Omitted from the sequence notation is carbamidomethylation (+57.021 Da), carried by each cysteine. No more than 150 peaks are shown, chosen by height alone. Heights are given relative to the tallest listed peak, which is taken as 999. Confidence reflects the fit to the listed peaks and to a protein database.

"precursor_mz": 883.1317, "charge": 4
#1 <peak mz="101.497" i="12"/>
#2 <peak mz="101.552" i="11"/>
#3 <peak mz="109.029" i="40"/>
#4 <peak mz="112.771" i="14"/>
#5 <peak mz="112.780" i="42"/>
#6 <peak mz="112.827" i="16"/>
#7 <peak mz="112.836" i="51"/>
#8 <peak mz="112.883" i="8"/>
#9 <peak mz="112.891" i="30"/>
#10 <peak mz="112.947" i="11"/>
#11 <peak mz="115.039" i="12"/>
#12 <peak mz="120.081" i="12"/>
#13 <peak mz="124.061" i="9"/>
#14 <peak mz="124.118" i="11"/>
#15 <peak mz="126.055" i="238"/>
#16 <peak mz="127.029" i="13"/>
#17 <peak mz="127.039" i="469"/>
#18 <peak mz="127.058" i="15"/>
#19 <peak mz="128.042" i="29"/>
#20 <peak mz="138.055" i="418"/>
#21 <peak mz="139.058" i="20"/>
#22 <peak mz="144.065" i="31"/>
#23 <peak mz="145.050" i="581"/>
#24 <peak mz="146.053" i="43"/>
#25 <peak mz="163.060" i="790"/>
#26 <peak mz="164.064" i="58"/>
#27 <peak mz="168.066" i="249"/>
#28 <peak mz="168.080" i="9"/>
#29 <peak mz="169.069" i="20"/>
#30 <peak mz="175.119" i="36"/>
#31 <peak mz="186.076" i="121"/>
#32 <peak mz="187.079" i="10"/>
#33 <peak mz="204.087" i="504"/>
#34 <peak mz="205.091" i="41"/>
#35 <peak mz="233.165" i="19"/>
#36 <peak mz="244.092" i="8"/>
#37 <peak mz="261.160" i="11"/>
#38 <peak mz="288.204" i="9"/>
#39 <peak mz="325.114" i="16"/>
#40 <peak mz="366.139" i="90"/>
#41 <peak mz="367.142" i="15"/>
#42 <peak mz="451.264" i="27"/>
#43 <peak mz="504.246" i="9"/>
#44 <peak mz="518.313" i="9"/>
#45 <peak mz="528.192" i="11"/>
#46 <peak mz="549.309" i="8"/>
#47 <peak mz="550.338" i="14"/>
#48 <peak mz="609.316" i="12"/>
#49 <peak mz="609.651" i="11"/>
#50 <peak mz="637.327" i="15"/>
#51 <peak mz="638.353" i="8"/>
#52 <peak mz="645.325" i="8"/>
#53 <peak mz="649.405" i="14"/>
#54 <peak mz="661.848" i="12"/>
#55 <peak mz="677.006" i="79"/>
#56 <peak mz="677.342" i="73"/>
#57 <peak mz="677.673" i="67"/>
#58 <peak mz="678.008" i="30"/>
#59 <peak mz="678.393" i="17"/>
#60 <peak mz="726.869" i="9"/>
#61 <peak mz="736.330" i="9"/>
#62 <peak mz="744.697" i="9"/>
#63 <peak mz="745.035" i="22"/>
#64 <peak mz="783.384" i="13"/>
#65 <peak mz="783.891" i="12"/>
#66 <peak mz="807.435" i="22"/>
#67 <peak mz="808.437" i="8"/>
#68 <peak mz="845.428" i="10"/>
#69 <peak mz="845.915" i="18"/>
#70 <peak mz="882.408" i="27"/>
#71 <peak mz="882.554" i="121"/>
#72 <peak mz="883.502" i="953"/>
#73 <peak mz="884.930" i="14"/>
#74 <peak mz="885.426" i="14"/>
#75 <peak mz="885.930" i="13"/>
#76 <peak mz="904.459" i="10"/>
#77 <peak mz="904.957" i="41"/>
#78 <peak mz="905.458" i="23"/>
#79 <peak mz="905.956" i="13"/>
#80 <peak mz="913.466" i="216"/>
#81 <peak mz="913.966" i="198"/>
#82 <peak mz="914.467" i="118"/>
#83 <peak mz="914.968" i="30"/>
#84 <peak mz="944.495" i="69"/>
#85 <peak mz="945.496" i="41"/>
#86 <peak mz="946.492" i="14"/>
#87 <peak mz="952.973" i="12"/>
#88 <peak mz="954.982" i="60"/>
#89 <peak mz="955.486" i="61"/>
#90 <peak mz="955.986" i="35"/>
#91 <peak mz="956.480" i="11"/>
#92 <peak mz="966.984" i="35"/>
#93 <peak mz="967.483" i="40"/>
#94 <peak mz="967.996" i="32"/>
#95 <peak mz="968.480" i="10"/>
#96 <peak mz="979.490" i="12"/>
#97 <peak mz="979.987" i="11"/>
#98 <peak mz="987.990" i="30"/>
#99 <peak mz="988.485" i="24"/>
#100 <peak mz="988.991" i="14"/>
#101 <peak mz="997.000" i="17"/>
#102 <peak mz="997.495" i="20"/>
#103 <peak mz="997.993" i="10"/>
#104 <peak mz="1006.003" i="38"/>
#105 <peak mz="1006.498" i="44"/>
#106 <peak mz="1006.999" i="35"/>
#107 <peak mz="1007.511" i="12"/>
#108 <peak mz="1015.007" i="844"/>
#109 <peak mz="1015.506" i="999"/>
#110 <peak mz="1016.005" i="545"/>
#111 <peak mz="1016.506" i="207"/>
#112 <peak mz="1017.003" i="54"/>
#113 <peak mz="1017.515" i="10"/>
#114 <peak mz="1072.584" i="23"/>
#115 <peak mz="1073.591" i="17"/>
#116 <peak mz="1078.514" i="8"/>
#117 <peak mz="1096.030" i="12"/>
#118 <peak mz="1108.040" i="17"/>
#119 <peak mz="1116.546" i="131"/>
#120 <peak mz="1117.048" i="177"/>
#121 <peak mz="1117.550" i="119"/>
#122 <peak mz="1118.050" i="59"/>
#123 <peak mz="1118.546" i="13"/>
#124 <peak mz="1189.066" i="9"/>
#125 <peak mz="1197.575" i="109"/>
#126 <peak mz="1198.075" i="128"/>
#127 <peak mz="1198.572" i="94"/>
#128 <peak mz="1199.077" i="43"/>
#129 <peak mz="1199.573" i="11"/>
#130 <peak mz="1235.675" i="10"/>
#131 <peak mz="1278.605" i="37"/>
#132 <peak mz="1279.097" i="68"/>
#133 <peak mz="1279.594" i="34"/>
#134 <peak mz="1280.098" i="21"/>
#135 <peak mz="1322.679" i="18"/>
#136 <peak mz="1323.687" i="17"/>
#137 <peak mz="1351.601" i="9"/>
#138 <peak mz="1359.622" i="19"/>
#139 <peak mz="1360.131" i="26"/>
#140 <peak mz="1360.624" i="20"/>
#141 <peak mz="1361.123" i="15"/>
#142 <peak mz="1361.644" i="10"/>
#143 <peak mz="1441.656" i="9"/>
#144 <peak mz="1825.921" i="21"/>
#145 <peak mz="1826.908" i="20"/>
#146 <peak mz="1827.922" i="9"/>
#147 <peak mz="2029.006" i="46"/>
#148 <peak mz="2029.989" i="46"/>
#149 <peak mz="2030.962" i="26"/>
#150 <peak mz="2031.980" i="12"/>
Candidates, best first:
- FLN[+1702.5813]ESYKHEQVYIR picked at isotope +1 90%
Modified residues: an N-glycan of composition HexNAc2Hex8 on N3; Intensity explained: 58%; From protein: Prostatic acid phosphatase (ACP3, P15309); Precursor neutral mass: 3528.498 Da (M+1 peak); Order taken from the database: F1-L2, N3-E4, S5-Y6
Annotation: 175.119: y1, 288.204: y2, 451.264: y3, 550.338: y4, 678.393: y5, 807.435: y6, 944.495: y7, 1072.584: y8, 1322.679: y10, 661.848: y10(2+), 783.384: y12(2+), 261.160: b2, 504.246: b4, 609.316: y9-H2O(2+), 736.330: b6-H2O, 233.165: a2, 138.055: HexNAc fragment, 144.065: HexNAc fragment, 168.066: HexNAc-2H2O, 186.076: HexNAc-H2O, 204.087: HexNAc, 366.139: HexHexNAc, 528.192: Hex2HexNAc, 677.006: Y1(3+), 744.697: Y2(3+), 913.466: Y0(2+), 1015.007: Y1(2+), 1116.546: Y2(2+), 1197.575: Y3(2+), 1278.605: Y4(2+), 1359.622: Y5(2+), 1825.921: Y0, 2029.006: Y1, 244.092: NE internal, 120.081: F immonium, 139.058: HexNAc fragment isotope, 169.069: HexNAc-2H2O isotope, 187.079: HexNAc-H2O isotope, 205.091: HexNAc isotope, 367.142: HexHexNAc isotope, 677.342: Y1(3+) isotope, 677.673: Y1(3+) 2nd isotope, 678.008: Y1(3+) 3rd isotope, 745.035: Y2(3+) isotope, 783.891: y12(2+) isotope, 808.437: y6 isotope, 913.966: Y0(2+) isotope, 914.467: Y0(2+) 2nd isotope, 914.968: Y0(2+) 3rd isotope, 945.496: y7 isotope, 946.492: y7 2nd isotope, 1015.506: Y1(2+) isotope, 1016.005: Y1(2+) 2nd isotope, 1016.506: Y1(2+) 3rd isotope, 1073.591: y8 isotope, 1117.048: Y2(2+) isotope, 1117.550: Y2(2+) 2nd isotope, 1118.050: Y2(2+) 3rd isotope, 1198.075: Y3(2+) isotope, 1198.572: Y3(2+) 2nd isotope, 1199.077: Y3(2+) 3rd isotope, 1279.097: Y4(2+) isotope, 1279.594: Y4(2+) 2nd isotope, 1280.098: Y4(2+) 3rd isotope, 1323.687: y10 isotope, 1360.131: Y5(2+) isotope, 1360.624: Y5(2+) 2nd isotope, 1361.123: Y5(2+) 3rd isotope

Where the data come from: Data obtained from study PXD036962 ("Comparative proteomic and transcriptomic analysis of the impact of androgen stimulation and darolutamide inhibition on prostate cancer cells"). Source species: Homo sapiens. Sample details: strain: VCaP; material: prostate cancer cell line. Digested with trypsin. Spectra were acquired by HCD fragmentation; the instrument was Q Exactive Plus.